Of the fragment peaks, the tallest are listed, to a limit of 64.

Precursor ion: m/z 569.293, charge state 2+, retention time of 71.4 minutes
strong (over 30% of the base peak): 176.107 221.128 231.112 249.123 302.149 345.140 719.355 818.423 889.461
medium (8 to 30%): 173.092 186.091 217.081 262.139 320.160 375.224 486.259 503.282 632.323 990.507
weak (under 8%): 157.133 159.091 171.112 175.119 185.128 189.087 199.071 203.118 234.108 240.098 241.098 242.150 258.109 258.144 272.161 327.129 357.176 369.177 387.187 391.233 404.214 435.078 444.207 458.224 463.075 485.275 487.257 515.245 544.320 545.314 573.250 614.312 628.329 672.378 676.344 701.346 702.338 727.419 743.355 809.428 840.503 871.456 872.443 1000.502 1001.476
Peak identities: 262.139: y2; 375.224: y3; 503.282: y4; 632.323: y5; 719.355: y6; 818.423: y7; 889.461: y8; 990.507: y9; 249.123: b2; 320.160: b3; 485.275: y4-H2O; 486.259: y4-NH3; 614.312: y5-H2O; 701.346: y6-H2O; 871.456: y8-H2O; 231.112: b2-H2O; 302.149: b3-H2O; 221.128: a2; 171.112: int. AV; 173.092: int. TA; 189.087: int. SE-CO; 199.071: int. SE-H2O; 217.081: int. SE; 240.098: int. EQ-H2O; 242.150: int. QL; 258.109: int. EQ; 258.144: int. AVS; 272.161: int. TAV; 327.129: int. SEQ-H2O; 345.140: int. SEQ; 357.176: int. QLD; 387.187: int. AVSE; 444.207: int. VSEQ; 458.224: int. SEQL
Sequences that fit:
* FTAVSEQLDK [99%]
Modified residues: none
Intensity explained: 77%
Bond coverage: 8 of 9
Protein: RNA polymerase sigma factor RpoD (rpoD, P26480)
Position in protein: 225-234
Protein's organism: Pseudomonas aeruginosa
Order taken from the database: D9-K10

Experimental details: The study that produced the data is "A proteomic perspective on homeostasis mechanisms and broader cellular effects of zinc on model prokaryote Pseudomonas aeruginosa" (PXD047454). Material from Pseudomonas aeruginosa PAO1 was analysed. Conditions of this sample: material: cells; medium: M9 minimal medium; time: 16 h (mid-log phase). Protease for the digest: trypsin. Analysis was carried out on Q Exactive.